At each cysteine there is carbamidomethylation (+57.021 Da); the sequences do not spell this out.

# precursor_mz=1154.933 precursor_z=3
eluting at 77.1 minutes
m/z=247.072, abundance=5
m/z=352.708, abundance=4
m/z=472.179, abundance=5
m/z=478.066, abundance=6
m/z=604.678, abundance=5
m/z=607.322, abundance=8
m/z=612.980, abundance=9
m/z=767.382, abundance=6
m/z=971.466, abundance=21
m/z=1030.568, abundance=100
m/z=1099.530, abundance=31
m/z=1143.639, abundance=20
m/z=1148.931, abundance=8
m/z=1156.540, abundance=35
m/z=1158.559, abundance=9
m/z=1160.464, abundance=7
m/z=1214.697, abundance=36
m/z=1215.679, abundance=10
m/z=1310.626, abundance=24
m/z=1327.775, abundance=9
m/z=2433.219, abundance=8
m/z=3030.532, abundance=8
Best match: (pyro)-QTVNR(me)GGGGFGAGPGPGGLQSGQTIALPAQGLIEFR
ID confidence: 90%
Formula: C152H240N46O47
Cleavages seen: 9 of 35
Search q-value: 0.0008
Organism: Homo sapiens
Fragment ions: y9 at 1030.568 | y10 at 1143.639 | y11 at 1214.697 | y12 at 1327.775 | b8 at 767.382 | b10 at 971.466 | b12 at 1099.530 | b13 at 1156.540 | b15 at 1310.626 | b27 at 2433.219 | p-H2O(3+) at 1148.931

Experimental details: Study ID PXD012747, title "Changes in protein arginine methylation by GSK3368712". Source species: Homo sapiens. Protease used: trypsin. For these spectra the fragmentation method was HCD.